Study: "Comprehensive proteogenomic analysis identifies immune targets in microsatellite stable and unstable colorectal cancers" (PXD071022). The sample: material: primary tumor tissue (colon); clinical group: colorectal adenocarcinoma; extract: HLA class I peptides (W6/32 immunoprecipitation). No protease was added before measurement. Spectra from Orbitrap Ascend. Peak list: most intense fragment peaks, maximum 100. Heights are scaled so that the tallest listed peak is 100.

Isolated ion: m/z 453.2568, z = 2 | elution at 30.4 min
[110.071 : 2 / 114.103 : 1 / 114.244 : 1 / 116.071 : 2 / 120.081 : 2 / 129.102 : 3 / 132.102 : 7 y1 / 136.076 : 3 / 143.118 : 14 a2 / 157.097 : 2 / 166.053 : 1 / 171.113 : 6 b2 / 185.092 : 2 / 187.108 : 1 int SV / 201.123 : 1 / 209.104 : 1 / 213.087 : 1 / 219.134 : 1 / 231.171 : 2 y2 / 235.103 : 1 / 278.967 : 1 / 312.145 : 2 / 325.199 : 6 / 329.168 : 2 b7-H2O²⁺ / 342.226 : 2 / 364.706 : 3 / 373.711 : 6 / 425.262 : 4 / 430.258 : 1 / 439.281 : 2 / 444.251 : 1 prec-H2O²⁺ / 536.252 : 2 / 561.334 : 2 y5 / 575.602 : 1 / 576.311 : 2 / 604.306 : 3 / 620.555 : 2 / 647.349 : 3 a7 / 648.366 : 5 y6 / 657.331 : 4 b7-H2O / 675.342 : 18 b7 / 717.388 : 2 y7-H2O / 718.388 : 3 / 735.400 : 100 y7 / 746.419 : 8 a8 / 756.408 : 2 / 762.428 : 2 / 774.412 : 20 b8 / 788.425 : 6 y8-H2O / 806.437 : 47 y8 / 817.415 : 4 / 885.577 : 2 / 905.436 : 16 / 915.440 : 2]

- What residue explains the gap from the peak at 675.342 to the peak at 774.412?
  The interval measures 99.070 and matches valine (V), residue mass 99.068.

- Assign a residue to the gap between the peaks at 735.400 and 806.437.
  Here the gap is 71.037, a match for alanine (A) with its residue mass of 71.037.

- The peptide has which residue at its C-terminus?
  Leucine or isoleucine, i.e. L/I.

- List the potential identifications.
  VASSRSSVL, confident

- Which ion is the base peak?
  The ion observed at m/z 735.400 is y7. It represents the last 7 residues (SSRSSVL), charge 1+.